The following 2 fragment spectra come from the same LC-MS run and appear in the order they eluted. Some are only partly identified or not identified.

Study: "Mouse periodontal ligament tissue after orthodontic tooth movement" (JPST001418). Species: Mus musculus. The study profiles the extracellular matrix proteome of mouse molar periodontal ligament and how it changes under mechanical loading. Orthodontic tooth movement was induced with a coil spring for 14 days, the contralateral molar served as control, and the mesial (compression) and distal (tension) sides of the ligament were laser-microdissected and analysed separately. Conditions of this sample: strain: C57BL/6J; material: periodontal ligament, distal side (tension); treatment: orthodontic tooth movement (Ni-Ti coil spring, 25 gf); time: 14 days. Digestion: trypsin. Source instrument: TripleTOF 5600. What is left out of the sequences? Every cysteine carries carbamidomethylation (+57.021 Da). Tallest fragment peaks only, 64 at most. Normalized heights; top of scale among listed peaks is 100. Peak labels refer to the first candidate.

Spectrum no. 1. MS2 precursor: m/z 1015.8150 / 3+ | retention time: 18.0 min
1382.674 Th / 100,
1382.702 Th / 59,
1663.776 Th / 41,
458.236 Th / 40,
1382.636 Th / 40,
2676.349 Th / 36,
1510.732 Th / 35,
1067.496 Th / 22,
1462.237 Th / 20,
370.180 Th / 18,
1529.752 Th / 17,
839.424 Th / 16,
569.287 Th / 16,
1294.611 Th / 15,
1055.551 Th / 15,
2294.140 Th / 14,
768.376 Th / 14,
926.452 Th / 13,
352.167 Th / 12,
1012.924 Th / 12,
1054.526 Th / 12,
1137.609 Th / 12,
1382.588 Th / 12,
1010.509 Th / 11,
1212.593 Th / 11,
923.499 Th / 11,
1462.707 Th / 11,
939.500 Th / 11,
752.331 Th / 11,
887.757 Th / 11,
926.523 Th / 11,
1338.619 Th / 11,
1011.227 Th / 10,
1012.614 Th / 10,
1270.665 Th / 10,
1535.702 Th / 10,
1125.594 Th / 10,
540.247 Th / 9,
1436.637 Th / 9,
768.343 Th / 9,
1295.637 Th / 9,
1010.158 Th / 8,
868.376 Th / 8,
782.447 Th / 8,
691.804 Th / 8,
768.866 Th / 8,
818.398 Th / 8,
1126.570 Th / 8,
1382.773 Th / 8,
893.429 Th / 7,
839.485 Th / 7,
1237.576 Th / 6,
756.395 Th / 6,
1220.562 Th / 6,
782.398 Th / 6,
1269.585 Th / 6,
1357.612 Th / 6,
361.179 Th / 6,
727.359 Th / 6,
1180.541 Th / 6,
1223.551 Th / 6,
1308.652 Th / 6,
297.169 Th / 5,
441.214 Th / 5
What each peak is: no assignments
Top hit: unidentified
Precursor neutral mass: 3044.423 Da

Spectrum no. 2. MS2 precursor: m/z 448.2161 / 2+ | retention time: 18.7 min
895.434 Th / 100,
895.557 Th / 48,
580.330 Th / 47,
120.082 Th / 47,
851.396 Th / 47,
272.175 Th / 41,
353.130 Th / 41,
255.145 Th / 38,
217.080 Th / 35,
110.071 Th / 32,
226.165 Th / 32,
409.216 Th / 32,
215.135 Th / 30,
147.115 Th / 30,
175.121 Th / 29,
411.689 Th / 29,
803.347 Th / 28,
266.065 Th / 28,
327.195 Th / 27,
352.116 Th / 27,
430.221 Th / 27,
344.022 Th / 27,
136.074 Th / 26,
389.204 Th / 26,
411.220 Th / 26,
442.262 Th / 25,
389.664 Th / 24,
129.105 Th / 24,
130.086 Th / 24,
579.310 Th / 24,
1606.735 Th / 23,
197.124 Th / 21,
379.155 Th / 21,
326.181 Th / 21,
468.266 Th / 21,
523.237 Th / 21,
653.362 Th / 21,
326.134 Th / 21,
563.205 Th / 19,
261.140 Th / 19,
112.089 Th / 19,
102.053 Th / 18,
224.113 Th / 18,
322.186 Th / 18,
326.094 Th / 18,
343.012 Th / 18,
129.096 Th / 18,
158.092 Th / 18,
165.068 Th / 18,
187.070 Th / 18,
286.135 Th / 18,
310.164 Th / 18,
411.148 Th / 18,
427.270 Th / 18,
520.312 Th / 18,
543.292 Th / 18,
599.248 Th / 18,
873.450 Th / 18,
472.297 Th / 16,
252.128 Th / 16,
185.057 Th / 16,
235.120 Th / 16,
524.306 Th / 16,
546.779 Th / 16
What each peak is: no assignments
Top hit: unidentified
Precursor neutral mass: 894.418 Da